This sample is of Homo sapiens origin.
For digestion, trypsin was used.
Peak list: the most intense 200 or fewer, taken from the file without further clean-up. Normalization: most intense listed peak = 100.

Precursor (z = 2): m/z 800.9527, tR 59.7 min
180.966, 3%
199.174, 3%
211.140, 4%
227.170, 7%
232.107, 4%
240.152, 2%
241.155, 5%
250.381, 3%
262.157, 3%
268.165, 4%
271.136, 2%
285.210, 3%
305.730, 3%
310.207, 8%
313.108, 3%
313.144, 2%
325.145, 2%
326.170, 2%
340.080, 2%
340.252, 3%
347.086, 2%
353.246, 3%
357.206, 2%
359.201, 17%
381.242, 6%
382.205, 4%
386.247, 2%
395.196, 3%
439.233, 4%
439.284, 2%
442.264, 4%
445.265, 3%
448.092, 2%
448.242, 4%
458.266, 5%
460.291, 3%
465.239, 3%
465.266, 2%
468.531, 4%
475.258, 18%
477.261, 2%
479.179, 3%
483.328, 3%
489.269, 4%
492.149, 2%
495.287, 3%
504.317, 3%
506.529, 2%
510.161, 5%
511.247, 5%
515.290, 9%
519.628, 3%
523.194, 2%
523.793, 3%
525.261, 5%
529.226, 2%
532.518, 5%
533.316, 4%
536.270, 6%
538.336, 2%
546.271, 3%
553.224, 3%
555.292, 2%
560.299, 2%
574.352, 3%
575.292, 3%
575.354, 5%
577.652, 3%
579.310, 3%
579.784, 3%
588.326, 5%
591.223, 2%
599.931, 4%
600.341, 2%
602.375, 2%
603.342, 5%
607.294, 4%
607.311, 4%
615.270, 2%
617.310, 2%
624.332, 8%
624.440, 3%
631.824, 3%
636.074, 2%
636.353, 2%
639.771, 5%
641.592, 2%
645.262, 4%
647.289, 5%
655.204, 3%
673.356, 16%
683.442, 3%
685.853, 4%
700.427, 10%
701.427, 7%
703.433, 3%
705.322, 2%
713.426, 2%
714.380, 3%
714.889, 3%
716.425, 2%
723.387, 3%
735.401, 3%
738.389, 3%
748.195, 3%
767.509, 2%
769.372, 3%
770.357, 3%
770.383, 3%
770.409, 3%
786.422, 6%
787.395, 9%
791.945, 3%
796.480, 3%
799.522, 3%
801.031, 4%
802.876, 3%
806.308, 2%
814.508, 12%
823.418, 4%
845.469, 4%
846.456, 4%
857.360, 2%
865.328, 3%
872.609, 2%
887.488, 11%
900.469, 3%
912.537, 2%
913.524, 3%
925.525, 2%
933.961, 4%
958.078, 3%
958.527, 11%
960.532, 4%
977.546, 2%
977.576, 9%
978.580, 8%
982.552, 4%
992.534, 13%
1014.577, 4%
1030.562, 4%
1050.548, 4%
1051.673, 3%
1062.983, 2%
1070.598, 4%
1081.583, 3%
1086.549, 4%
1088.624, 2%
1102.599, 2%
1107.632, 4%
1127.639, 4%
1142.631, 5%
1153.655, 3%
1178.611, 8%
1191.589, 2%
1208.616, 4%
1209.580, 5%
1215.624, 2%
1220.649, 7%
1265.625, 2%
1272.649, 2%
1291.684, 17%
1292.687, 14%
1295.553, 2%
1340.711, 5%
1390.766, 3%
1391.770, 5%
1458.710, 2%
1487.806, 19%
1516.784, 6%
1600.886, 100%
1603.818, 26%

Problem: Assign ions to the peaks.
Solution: 475.26 -> y5; 814.51 -> y8; 977.58 -> y9; 1220.65 -> y11; 1291.68 -> y12; 1390.77 -> y13; 1487.81 -> y14; 211.14 -> b2; 310.21 -> b3; 381.24 -> b4; 495.29 -> b5; 624.33 -> b6; 787.40 -> b7; 900.47 -> b8; 796.48 -> y8-H2O; 960.53 -> y9-NH3; 735.40 -> y14-H2O²⁺; 607.31 -> b6-NH3; 769.37 -> b7-H2O; 770.36 -> b7-NH3; 791.95 -> precursor-H2O²⁺; 1600.89 -> precursor; 382.21 -> internal-PVAN; 511.25 -> internal-PVANE; 978.58 -> y9 isotope; 1292.69 -> y12 isotope

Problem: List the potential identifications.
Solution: LPVANEYLLLSGGVR (high, 99%)

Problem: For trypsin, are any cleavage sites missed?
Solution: No, none.

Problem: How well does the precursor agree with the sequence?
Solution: m/z (calc) = 800.9565; error = -4.7 ppm.

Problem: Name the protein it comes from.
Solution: Nucleotidyltransferase MB21D2 (MB21D2, Q8IYB1), residues 80 to 94.